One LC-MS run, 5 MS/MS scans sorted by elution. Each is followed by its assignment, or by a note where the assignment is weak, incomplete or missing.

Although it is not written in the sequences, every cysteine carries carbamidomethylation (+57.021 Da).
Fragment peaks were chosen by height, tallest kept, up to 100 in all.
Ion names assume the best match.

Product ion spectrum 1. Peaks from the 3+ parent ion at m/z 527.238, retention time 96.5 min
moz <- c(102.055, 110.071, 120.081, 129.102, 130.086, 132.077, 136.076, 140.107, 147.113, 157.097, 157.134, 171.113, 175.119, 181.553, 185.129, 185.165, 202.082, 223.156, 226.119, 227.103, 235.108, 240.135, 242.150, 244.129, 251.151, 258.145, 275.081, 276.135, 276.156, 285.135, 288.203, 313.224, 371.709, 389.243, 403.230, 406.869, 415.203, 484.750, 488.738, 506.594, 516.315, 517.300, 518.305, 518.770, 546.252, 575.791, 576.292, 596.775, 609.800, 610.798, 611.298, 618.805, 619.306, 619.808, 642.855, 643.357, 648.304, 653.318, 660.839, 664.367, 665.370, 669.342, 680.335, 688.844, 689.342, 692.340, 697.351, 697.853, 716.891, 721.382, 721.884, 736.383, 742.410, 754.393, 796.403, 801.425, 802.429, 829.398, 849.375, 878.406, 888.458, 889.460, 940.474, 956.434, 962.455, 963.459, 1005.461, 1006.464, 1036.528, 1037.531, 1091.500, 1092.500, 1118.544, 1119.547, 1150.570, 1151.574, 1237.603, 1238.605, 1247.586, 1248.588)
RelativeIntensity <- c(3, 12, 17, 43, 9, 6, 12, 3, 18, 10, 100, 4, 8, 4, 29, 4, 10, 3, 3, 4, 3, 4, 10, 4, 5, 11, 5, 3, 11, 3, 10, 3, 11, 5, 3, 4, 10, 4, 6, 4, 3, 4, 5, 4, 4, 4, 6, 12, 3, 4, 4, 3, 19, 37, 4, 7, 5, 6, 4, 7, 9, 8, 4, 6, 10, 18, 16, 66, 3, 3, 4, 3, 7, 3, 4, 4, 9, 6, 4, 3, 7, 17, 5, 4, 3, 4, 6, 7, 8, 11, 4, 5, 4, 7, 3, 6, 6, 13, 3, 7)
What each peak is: 175.119 [y1], 692.340 [y6], 829.398 [y7], 415.203 [y7²⁺], 488.738 [y8²⁺], 1091.500 [y9], 546.252 [y9²⁺], 596.775 [y10²⁺], 653.318 [y11²⁺], 275.081 [b2], 244.129 [y4-NH3²⁺], 110.071 [immonium H], 120.081 [immonium F], 1092.500 [y9 13C]
Likeliest peptide: NCLTN(+0.98)FHGMDLTR
P(correct): 0.90

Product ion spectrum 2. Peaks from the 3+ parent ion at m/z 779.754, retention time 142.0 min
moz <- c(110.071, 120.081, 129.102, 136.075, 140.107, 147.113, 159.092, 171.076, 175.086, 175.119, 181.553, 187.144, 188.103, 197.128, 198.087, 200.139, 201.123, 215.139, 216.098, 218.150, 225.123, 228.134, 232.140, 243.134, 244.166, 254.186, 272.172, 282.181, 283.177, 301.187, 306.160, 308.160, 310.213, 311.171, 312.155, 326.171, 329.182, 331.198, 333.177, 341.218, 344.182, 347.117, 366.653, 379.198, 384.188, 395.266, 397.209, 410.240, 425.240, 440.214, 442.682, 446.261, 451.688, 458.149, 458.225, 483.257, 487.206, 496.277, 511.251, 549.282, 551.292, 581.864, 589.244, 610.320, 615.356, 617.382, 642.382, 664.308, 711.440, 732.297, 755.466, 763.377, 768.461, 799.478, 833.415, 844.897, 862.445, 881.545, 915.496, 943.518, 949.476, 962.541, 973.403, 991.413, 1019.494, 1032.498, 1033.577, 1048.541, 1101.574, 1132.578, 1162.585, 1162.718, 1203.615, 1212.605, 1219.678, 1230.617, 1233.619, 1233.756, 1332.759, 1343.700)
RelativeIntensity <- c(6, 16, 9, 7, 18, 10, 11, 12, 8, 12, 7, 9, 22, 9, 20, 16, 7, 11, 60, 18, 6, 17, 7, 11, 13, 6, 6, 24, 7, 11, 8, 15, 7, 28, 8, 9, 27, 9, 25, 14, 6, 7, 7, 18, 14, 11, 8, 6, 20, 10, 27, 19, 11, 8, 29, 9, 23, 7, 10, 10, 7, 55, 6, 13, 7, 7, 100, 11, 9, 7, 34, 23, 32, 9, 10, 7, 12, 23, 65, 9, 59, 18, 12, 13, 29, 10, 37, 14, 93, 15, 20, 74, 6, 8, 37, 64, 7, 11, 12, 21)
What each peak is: 147.113 [y1], 244.166 [y2], 331.198 [y3], 711.440 [y7], 768.461 [y8], 881.545 [y9], 1162.718 [y11], 581.864 [y11²⁺], 1233.756 [y12], 617.382 [y12²⁺], 732.297 [b8], 991.413 [b11], 862.445 [b18²⁺], 129.102 [y1-H2O], 973.403 [b11-H2O]
Likeliest peptide: CTGGEVGATSALAPK(+56.03)IGPLGLSPK
P(correct): 0.40

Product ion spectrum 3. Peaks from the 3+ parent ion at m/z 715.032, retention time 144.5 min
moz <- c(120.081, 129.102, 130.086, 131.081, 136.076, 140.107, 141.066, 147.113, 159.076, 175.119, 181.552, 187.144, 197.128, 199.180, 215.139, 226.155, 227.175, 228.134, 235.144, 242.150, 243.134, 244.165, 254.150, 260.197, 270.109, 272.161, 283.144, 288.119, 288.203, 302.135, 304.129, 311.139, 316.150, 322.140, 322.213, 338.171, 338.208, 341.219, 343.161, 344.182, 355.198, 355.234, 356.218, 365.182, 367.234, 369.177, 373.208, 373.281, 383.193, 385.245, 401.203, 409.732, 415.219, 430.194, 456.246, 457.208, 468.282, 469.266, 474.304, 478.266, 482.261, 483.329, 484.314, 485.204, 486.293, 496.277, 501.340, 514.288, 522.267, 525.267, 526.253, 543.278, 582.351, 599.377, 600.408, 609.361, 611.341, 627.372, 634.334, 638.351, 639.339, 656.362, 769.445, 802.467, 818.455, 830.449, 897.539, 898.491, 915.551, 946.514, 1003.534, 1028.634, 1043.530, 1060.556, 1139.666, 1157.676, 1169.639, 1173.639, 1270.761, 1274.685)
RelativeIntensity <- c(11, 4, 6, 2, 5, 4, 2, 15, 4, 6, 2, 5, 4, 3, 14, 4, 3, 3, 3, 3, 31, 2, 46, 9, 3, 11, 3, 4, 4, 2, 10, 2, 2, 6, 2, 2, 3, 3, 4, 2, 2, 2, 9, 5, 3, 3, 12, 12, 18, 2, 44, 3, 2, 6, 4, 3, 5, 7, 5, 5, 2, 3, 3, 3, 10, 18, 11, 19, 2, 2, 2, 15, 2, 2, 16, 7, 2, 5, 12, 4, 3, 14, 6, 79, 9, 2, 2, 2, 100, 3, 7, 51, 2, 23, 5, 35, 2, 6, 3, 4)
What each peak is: 175.119 [y1], 288.203 [y2], 474.304 [y4], 634.334 [y5], 818.455 [y6], 409.732 [y6²⁺], 946.514 [y7], 1003.534 [y8], 1060.556 [y9], 1173.639 [y10], 1274.685 [y11], 322.140 [b3], 485.204 [b4], 1043.530 [y9-NH3], 522.267 [y9-NH3²⁺], 304.129 [b3-H2O], 457.208 [a4], 120.081 [immonium F], 136.076 [immonium Y]
Likeliest peptide: SSFYVN(+0.98)GLTLGGQK(+56.03)CSVIR
P(correct): 0.40

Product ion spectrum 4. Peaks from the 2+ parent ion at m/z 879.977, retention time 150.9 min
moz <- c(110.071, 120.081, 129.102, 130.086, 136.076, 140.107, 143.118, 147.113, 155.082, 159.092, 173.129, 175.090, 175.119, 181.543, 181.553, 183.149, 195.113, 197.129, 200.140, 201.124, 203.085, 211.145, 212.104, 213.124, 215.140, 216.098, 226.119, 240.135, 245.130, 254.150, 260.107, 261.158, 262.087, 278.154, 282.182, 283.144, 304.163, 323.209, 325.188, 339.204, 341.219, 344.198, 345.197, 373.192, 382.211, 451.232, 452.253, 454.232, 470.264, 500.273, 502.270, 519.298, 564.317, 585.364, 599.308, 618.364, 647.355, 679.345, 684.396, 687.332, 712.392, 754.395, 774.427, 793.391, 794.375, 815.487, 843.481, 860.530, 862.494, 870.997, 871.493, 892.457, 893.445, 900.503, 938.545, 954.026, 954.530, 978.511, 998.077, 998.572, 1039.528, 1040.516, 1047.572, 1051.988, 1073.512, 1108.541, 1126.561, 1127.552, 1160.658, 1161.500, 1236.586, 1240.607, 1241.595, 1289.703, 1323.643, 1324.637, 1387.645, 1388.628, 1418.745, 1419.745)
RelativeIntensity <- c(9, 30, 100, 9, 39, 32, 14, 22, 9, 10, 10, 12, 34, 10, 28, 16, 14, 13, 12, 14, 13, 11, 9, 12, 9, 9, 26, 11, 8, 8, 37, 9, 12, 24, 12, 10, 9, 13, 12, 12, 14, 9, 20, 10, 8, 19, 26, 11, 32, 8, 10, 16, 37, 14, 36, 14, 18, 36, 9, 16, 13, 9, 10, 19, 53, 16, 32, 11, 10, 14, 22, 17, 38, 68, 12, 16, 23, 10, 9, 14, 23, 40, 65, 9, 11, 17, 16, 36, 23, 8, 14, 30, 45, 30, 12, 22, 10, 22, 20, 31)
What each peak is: 147.113 [y1], 278.154 [y2], 519.298 [y4], 647.355 [y5], 843.481 [y7], 900.503 [y8], 1047.572 [y9], 1160.658 [y10], 1289.703 [y11], 1418.745 [y12], 213.124 [b2], 341.219 [b3], 470.264 [b4], 599.308 [b5], 712.392 [b6], 129.102 [y1-H2O], 130.086 [y1-NH3], 502.270 [y4-NH3], 195.113 [b2-H2O], 323.209 [b3-H2O], 452.253 [b4-H2O], 684.396 [a6], 254.150 [int(GPV)], 325.188 [int(PVQ)], 373.192 [int(QIM)], 382.211 [int(GPVQ)], 500.273 [int(KEEI)], 120.081 [immonium F], 1419.745 [y12 13C]
Likeliest peptide: (+27.99)-IAKEEIFGPVQQIMK
P(correct): 0.80
Other candidates: IAK(+27.99)EEIFGPVQQIMK, 0.05
These differ only in where the modification sits.

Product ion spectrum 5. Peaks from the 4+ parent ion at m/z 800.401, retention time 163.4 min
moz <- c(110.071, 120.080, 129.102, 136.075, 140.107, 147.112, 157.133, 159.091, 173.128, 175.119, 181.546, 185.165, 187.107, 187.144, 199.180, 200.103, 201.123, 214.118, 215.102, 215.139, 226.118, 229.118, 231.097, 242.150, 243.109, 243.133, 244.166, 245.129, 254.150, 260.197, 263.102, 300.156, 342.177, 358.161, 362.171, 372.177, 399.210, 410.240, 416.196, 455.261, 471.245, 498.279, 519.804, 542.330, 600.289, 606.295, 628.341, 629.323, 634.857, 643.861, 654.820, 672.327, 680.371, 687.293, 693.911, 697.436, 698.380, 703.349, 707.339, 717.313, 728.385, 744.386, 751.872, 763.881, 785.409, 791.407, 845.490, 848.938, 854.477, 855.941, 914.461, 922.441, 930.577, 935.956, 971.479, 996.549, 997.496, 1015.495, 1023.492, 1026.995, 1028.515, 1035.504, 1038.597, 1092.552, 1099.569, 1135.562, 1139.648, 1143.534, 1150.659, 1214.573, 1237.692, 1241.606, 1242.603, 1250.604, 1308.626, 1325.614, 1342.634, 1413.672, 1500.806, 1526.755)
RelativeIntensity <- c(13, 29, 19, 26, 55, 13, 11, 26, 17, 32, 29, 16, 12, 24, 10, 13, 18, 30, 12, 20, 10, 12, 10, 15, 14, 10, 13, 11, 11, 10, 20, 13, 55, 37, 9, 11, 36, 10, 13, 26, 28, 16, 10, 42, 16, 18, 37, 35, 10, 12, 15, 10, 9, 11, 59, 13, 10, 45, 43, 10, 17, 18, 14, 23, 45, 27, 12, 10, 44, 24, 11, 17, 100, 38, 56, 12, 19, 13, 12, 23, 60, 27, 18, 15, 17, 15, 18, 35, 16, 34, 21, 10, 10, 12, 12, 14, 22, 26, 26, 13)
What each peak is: 175.119 [y1], 399.210 [y3], 498.279 [y4], 629.323 [y5], 728.385 [y6], 785.409 [y7], 971.479 [y8], 1028.515 [y9], 1143.534 [y10], 1214.573 [y11], 1342.634 [y12], 1413.672 [y13], 707.339 [y13²⁺], 1526.755 [y14], 763.881 [y14²⁺], 855.941 [y15²⁺], 935.956 [y16²⁺], 1035.504 [y18²⁺], 1135.562 [y20²⁺], 1250.604 [y22²⁺], 214.118 [b2], 342.177 [b3], 455.261 [b4], 698.380 [b7], 1325.614 [y12-NH3], 1026.995 [y18-NH3²⁺], 1241.606 [y22-H2O²⁺], 680.371 [b7-H2O], 997.496 [b10-H2O], 416.196 [int(ACK(+56.03))], 110.071 [immonium H], 159.091 [immonium W]
Likeliest peptide: VNQIGSVTESLQACK(+56.03)LAQAN(+0.98)GWGVMVSHR with an M+1 precursor
P(correct): 0.40

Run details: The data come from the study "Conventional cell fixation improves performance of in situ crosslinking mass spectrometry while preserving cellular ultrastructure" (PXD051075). Species in the dataset: Escherichia coli and Homo sapiens. Live, formaldehyde-fixed or fixed+permeabilized A549 cells labeled with 1 mM NHS ester for 30 min, Tris-quenched, formaldehyde reversed by boiling, SP3 cleanup, trypsin digest, C18 ZipTip; nanoLC C18 50 cm, Orbitrap Eclipse DDA stepped HCD. Recorded for this sample: strain: A549; material: cells; treatment: no fixation; dose: 1 mM labeling reagent; time: 30 min labeling; medium: Ham's F-12K with 10% FBS. Peptides were generated by digestion with trypsin. Setup: Orbitrap Eclipse, HCD.